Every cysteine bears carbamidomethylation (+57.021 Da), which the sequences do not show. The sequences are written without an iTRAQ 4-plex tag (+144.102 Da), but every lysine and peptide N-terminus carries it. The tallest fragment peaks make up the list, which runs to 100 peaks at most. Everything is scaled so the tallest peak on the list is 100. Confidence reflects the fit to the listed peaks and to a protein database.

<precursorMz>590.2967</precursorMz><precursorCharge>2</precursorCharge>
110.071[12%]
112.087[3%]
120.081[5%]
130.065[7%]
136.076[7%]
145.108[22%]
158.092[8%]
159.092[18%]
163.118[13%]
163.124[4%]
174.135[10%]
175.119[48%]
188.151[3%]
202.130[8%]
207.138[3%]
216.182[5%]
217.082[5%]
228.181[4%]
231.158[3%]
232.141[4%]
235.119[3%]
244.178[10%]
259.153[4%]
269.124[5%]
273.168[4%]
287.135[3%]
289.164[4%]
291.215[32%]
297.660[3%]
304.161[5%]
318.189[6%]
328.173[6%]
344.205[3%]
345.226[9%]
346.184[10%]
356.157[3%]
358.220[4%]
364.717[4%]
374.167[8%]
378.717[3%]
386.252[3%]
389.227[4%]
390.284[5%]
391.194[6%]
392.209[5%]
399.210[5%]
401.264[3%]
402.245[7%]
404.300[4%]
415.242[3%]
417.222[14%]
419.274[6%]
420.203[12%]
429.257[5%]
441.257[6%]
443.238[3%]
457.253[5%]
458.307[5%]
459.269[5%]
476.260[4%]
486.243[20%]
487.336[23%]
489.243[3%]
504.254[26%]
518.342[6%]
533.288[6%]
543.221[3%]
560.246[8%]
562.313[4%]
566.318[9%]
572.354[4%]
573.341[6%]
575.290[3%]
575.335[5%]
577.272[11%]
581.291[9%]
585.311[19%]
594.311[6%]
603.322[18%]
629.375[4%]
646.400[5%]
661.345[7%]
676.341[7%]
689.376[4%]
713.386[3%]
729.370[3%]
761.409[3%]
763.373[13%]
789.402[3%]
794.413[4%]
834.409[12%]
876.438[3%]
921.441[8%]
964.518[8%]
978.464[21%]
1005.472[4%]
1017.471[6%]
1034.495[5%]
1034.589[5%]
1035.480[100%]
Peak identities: y1 (175.12), y2 (304.16), y3 (391.19), y4 (577.27), y5 (676.34), y6 (763.37), y7 (834.41), y8 (921.44), y9 (978.46), b1 (202.13), b2 (259.15), b3 (346.18), b4 (417.22), b5 (504.25), b6 (603.32), b7 (789.40), b8 (876.44), b9 (1005.47), y1-NH3 (158.09), y2-NH3 (287.14), y3-NH3 (374.17), y4-NH3 (560.25), b3-H2O (328.17), b4-H2O (399.21), b5-H2O (486.24), b6-H2O (585.31), a1 (174.14), a2 (231.16), a3 (318.19), a4 (389.23), a5 (476.26), a7 (761.41), parent-H2O²⁺ (581.29), SE internal (217.08), imm. R-NH3 (112.09), imm. W (159.09), tag ion (145.11)
Best match: GGSASVWSER
Estimated probability: 0.99
Not ruled out: none in contention
Modifications: only the fixed ones; Chemical formula: C47[13C]3H78N15[15N]O17; Monoisotopic mass: 1178.5802 Da; Error: -1.1 ppm; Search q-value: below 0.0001; Protein: Aldehyde dehydrogenase family 16 member A1 (Aldh16a1, Q571I9); Precursor neutral mass: 1178.579 Da

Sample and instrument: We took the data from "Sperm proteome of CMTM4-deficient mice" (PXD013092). Species of origin: Mus musculus. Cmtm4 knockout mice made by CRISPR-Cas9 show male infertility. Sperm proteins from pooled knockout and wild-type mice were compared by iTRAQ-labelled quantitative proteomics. Sample details: material: sperm; itraq mix: Cmtm4 knockout and wild type. The protease here was trypsin. The mass spectrometer was Q Exactive.